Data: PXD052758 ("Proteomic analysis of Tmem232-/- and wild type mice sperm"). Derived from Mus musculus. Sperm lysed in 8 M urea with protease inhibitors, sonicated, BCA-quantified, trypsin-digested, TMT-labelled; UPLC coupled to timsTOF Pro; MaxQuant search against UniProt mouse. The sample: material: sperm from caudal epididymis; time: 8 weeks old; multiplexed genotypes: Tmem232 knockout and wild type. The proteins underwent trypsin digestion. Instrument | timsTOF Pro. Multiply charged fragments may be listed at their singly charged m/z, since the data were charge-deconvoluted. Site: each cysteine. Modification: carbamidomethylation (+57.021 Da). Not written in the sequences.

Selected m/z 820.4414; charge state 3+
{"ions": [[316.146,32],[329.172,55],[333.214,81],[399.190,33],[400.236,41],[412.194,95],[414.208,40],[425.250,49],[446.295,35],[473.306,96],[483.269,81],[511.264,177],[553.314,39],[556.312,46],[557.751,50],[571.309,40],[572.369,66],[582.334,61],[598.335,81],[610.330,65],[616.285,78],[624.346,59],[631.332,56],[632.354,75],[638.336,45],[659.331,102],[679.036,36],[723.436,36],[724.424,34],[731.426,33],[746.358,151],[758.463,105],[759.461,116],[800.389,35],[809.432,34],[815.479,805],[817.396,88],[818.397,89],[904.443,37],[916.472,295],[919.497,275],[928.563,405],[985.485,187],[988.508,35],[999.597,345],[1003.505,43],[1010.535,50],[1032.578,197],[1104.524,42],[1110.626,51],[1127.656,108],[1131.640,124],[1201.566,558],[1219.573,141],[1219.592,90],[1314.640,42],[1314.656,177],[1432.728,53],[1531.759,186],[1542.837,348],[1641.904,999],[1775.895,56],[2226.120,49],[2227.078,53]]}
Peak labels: 473.31 [y5], 572.37 [y6], 631.33 [a5], 659.33 [b5], 746.36 [b6], 758.46 [y7], 815.48 [y8], 817.40 [b7], 818.40 [b7 isotope], 916.47 [b8], 928.56 [y9], 985.49 [b9-H2O], 999.60 [y10], 1003.51 [b9], 1110.63 [y11-NH3], 1127.66 [y11], 1201.57 [b11-H2O], 1219.57 [b11], 1314.64 [b12-H2O], 1531.76 [b14]
Ranked matches: {"FFNHLSAVSESIQALGWVALAAK": "99%"}
Modifications: none
Formula: C115H175N29O31
Theoretical neutral mass: 2458.3009 Da
Matched intensity: 48%
Observed mass: 2458.302 Da
Stretches of unproven order: F1-L5, E10-S11, A19-K23